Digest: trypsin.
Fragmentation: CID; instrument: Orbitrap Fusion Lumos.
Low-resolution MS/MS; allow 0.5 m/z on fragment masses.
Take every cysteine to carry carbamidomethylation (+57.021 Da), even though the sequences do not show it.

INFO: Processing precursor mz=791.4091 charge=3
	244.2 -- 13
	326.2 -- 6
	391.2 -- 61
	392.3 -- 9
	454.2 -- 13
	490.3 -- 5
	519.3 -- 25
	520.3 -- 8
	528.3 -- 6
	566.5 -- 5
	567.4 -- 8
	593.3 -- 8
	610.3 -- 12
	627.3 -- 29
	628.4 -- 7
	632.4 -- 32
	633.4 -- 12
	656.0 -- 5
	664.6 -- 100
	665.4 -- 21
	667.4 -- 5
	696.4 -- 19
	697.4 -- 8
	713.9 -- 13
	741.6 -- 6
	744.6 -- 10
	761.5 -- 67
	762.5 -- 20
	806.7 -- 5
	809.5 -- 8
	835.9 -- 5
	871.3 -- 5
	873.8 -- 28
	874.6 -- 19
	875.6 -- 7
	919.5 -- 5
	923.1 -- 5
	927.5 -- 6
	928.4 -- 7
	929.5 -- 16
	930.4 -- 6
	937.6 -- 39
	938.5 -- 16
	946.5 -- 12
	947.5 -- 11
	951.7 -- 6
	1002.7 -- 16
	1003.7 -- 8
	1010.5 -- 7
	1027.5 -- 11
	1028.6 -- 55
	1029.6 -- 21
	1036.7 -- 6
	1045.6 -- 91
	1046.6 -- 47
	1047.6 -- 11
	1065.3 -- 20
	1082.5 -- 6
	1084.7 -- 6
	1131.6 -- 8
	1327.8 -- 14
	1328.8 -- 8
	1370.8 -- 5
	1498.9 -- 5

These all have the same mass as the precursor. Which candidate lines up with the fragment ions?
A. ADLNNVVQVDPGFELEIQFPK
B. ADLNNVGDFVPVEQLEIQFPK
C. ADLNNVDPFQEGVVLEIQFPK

Final answer: B, ADLNNVGDFVPVEQLEIQFPK. b and y ions matched in the spectrum: 13 for A, 21 for B and 12 for C.

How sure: 99%
Fragment annotation: 244.2 [y2+]; 391.2 [y3+]; 392.3 [y3+ M+1]; 519.3 [y4+]; 520.3 [y4+ M+1]; 528.3 [b5+]; 566.5 [y9++]; 610.3 [b6-NH3+]; 627.3 [b6+]; 628.4 [b6+ M+1]; 632.4 [y5+]; 633.4 [y5+ M+1]; 664.6 [y11++]; 667.4 [b7-NH3+]; 713.9 [y12++]; 744.6 [y6-NH3+]; 761.5 [y6+]; 762.5 [y6+ M+1]; 806.7 [b15++]; 871.3 [b16++]; 873.8 [y15++]; 923.1 [y16++]; 927.5 [b17++]; 928.4 [b9-H2O+]; 929.5 [b9-NH3+]; 930.4 [b9-NH3+ M+1]; 946.5 [b9+]; 1002.7 [y8+]; 1003.7 [y8+ M+1]; 1027.5 [b10-H2O+]; 1045.6 [b10+]; 1046.6 [b10+ M+1]; 1065.3 [b19++]; 1084.7 [y19-H2O++]; 1131.6 [y9+]; 1327.8 [y11+]; 1328.8 [y11+ M+1]; 1370.8 [b13+]; 1498.9 [b14+]